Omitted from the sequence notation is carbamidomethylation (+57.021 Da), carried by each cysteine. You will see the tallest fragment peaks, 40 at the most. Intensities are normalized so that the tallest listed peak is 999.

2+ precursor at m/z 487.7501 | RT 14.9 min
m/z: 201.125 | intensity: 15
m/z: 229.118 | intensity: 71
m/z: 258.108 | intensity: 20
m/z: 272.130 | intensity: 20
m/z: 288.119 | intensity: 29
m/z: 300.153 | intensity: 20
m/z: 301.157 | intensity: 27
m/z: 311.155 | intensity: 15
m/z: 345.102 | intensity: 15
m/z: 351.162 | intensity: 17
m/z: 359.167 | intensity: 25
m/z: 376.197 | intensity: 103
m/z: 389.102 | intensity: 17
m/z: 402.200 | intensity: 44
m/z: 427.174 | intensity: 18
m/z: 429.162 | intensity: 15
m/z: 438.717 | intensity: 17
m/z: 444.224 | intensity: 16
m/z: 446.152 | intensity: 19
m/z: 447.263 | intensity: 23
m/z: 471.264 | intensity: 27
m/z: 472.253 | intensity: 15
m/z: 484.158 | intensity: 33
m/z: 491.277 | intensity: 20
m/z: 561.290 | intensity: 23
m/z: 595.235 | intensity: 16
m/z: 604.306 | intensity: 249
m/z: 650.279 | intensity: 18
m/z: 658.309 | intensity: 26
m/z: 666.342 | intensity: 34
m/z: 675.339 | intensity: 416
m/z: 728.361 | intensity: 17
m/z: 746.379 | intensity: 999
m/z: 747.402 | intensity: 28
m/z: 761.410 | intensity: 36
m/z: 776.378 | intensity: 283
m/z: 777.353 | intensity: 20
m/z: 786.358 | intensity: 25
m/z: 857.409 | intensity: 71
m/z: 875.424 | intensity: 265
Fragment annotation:
376.197	y3
604.306	y5
675.339	y6
746.379	y7
875.424	y8
229.118	b2
300.153	b3
359.167	y3-NH3
471.264	y4-H2O
472.253	y4-NH3
658.309	y6-NH3
728.361	y7-H2O
857.409	y8-H2O
201.125	a2
258.108	int. AAD
Ranking:
1) VEAADLSNR | confident, 99%
Modifications: none
Formula: C39H67N13O16
Calculated mass: 973.4829 Da
Mass error: +2.8 ppm
Share of listed intensity explained: 74%

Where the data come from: Organism(s): Caulobacter vibrioides NA1000. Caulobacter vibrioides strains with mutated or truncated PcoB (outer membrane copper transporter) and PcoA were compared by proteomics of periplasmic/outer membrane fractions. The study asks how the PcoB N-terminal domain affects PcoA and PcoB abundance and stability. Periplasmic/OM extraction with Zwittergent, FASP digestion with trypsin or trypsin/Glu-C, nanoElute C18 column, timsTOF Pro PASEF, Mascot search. Sample conditions: strain: NA1000; medium: PYE. The sample was digested using trypsin. The instrument in this experiment was timsTOF Pro.